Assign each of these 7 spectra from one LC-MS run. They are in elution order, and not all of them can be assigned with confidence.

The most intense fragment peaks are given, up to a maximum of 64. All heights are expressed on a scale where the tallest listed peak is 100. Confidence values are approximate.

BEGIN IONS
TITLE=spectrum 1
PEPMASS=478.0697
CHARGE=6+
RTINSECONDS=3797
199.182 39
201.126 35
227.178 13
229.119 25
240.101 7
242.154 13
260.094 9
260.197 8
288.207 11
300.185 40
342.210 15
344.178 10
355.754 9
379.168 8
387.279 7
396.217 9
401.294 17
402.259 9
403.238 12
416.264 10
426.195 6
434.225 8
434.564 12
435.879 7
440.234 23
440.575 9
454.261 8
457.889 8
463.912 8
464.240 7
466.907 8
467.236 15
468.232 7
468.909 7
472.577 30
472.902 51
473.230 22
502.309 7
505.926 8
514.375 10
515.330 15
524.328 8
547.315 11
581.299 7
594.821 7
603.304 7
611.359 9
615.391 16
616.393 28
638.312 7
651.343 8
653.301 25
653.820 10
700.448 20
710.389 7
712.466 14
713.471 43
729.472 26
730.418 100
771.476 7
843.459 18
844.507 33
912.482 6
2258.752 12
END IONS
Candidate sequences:
* SDGFPTYHLAC[+57.0215]VVDDHHMGISHVLR (0.90)
Peak identities:
| m/z | ion |
|---|---|
| 472.902 | y12+++ |
| 242.154 | y6+++ |
| 434.564 | y11+++ |
| 288.207 | y2 |
| 396.217 | y10+++ |
| 260.094 | b3 |
| 611.359 | y5 |
| 505.926 | y13+++ |
| 524.328 | y4 |
| 651.343 | y11++ |
| 387.279 | y3 |

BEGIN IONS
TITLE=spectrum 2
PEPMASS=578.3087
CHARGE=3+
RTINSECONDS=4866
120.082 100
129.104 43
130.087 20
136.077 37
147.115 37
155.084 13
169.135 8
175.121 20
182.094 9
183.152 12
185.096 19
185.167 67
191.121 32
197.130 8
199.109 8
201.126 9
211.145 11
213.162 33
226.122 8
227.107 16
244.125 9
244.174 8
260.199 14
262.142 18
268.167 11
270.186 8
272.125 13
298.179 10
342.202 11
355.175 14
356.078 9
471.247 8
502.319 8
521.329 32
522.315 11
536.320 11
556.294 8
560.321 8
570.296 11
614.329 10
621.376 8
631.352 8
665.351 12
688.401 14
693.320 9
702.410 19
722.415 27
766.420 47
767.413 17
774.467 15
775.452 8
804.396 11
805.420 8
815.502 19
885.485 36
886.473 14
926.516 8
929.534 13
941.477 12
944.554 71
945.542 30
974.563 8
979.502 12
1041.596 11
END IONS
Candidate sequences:
* [+42.0106]-AALGPSSQNVTEYVVR (0.90)
Peak identities:
| m/z | ion |
|---|---|
| 766.420 | y6 |
| 136.077 | immonium Y |
| 175.121 | y1 |
| 185.096 | b2 |
| 665.351 | y5 |
| 979.502 | y8 |
| 536.320 | y4 |
| 298.179 | b3 |
| 270.186 | a3 |

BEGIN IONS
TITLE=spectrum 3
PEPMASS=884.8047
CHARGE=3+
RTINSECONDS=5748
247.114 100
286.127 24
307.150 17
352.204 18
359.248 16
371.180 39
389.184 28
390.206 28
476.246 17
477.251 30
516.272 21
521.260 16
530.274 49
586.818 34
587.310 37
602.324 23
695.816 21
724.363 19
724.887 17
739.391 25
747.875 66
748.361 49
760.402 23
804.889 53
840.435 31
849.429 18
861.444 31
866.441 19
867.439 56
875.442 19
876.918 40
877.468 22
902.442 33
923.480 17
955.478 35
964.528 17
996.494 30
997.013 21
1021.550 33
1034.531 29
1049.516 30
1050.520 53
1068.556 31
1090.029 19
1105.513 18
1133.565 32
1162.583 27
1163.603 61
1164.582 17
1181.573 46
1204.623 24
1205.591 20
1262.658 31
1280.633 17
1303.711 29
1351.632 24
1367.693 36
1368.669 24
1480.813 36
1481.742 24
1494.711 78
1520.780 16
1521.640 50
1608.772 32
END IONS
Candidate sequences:
* ITHSDVAPTHILYAVNASWVGLC[+57.0215]K (0.90)
Peak identities:
| m/z | ion |
|---|---|
| 530.274 | b10++ |
| 1367.693 | y12 |
| 586.818 | b11++ |
| 902.442 | y8-H2O |
| 1133.565 | y10 |
| 477.251 | y4 |
| 1034.531 | y9 |
| 1204.623 | y11 |
| 760.402 | b14++ |
| 724.363 | b7 |
| 352.204 | b3 |
| 849.429 | y7 |
| 307.150 | y2 |
| 724.887 | b13++ |
| 521.260 | b10-H2O++ |

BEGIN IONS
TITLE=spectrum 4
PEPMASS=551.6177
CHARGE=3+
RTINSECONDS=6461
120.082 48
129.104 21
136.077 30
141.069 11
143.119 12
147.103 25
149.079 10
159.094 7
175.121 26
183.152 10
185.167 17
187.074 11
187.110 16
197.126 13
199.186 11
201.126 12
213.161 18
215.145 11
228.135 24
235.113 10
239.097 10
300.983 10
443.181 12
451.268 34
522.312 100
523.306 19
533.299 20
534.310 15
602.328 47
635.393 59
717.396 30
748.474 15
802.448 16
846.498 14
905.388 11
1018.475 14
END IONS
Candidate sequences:
* GGLMQC[+57.0215]EELIAYLR (0.90)
Peak identities:
| m/z | ion |
|---|---|
| 522.312 | y4 |
| 635.393 | y5 |
| 451.268 | y3 |
| 136.077 | immonium Y |
| 175.121 | y1 |
| 228.135 | b3 |
| 748.474 | y6 |

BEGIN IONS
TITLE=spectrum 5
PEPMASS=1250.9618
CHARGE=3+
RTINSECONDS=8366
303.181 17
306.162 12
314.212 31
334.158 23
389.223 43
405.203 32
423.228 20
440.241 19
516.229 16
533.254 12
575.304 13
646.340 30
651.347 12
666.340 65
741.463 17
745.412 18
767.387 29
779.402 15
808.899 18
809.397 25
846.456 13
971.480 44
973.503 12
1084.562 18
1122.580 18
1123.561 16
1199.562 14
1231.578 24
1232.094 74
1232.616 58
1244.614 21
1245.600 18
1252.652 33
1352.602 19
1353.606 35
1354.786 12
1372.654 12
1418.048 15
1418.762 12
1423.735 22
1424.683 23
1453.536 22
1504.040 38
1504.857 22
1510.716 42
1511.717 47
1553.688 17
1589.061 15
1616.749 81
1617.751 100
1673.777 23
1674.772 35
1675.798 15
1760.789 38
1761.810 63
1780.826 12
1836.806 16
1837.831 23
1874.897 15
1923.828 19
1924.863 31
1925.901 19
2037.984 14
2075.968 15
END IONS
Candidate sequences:
* LQFWAVTAENEPSAGLLSGYPFQC[+57.0215]LGFTPEHQR (0.90)
Peak identities:
| m/z | ion |
|---|---|
| 666.340 | y5 |
| 971.480 | y8 |
| 389.223 | b3 |
| 314.212 | internal LLS |
| 646.340 | b5 |
| 767.387 | y6 |
| 809.397 | y13++ M+1 |
| 440.241 | y3 |
| 808.899 | y13++ |
| 1084.562 | y9 |
| 745.412 | b6 |
| 303.181 | y2 |
| 575.304 | b4 |
| 846.456 | b7 |
| 1372.654 | y11 |
| 533.254 | internal QFWA |

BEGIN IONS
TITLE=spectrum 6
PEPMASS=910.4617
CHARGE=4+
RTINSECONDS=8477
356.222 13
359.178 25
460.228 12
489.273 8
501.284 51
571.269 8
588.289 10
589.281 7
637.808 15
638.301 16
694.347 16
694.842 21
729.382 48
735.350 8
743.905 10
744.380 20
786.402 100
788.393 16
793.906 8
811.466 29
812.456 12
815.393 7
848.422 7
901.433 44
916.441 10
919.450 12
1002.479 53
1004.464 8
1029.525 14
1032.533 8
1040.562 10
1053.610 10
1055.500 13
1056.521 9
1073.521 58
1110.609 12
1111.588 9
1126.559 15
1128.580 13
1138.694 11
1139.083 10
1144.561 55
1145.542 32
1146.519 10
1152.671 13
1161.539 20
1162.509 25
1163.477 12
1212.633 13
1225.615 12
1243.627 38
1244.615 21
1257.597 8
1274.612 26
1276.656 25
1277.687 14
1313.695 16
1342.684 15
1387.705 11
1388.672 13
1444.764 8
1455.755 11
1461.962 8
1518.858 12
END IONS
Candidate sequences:
* SAAHPGLVEPADGAMPSFLLEQGSMILALSDTEQR (0.60)
Peak identities:
| m/z | ion |
|---|---|
| 901.433 | y8-H2O |
| 1276.656 | y11 |
| 1128.580 | y10-NH3 |
| 919.450 | y8 |
| 460.228 | y8++ |
| 1032.533 | y9 |

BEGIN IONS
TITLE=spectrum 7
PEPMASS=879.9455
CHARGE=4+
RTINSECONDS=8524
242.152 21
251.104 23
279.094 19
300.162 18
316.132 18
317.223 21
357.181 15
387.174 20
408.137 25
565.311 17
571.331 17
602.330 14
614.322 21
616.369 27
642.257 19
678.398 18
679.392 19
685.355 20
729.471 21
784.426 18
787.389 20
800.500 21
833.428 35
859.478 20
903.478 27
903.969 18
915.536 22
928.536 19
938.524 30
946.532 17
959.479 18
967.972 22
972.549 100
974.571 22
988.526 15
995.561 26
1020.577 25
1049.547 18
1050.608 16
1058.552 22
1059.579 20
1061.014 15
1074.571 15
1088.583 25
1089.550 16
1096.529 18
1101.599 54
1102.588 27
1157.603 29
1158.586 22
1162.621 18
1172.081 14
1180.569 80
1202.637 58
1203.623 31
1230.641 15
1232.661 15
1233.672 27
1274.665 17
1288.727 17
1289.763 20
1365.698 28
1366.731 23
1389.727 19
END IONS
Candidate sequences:
* SAGDLGIAVC[+57.0215]NVPAASVEETADSTLC[+57.0215]HILNLYR (0.90)
Peak identities:
| m/z | ion |
|---|---|
| 1180.569 | y21++ |
| 1088.583 | y8 |
| 967.972 | y16++ |
| 242.152 | internal GIA |
| 614.322 | b7 |
| 685.355 | b8 |
| 787.389 | y21+++ |
| 928.536 | y7 |
| 1389.727 | y11 |
| 784.426 | b9 |
| 678.398 | y5 |
| 1096.529 | y19++ |
| 565.311 | y4 |
| 1061.014 | y18++ |
| 357.181 | internal AGDL |
| 1172.081 | y21-NH3++ |
Further peaks fit a co-eluting peptide: WEAYLGLLQAEYTEGDALDALGLK [z=3] - b2 316.132, y6 616.369, b7 833.428, b9 1074.571, y12 1202.637, y13 1365.698

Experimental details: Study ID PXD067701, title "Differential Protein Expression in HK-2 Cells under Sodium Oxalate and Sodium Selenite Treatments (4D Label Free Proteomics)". Sample origin: Homo sapiens. Urea lysis, FASP trypsin digestion; nanoLC (EASY nLC 1200, 30 cm C18, 150 min gradient) on Q Exactive HF-X, data-dependent acquisition, HCD top 60. Experimental condition: strain: HK-2; material: cells. The enzyme used for digestion was trypsin. Precursors were fragmented using HCD.